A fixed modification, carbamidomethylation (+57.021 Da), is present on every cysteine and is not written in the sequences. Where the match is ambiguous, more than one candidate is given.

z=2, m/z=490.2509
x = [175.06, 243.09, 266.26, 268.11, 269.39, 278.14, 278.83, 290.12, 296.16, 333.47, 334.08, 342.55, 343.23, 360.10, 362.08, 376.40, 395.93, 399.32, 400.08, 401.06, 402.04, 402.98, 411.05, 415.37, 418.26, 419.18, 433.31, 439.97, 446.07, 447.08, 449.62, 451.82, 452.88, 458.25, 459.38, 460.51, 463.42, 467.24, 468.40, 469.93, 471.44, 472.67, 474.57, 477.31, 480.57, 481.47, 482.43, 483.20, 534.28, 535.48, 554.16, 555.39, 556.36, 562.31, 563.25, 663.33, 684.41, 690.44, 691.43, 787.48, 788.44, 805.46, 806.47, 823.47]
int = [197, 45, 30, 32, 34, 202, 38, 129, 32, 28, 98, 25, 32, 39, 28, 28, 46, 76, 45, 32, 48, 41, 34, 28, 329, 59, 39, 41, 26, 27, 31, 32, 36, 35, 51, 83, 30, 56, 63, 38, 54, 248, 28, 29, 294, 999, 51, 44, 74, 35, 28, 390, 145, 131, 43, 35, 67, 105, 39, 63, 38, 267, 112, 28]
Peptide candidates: {"[Gln->pyro-Glu]-QALEHKDR": 0.99}
Mods: cyclisation to pyroglutamate on the N-terminus
Formula: C41H66N14O14
Explained intensity: 58%
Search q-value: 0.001
Protein match: Tropomodulin-3 (Tmod3, Q9JHJ0)
Protein positions: 76-83
Organism: Mus musculus
Residues whose order the peaks leave open: Q1-L3
Identified fragments: {"175.06": "y1", "290.12": "y2", "418.26": "y3", "555.39": "y4", "684.41": "y5", "296.16": "b3", "562.31": "b5", "690.44": "b6", "805.46": "b7", "787.48": "b7-18", "278.14": "b3-18 or y4^2", "481.47": "p-18^2", "419.18": "y3 M+1", "556.36": "y4 M+1", "563.25": "b5 M+1", "691.43": "b6 M+1", "806.47": "b7 M+1"}

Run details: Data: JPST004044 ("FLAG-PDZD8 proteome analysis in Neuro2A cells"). Sample species: Mus musculus. The sample: strain: Neuro2A; material: cells; extract: FLAG immunoprecipitate. Proteins were cut into peptides with trypsin. MS used: LTQ Orbitrap. Fragment tolerance: 0.5 m/z.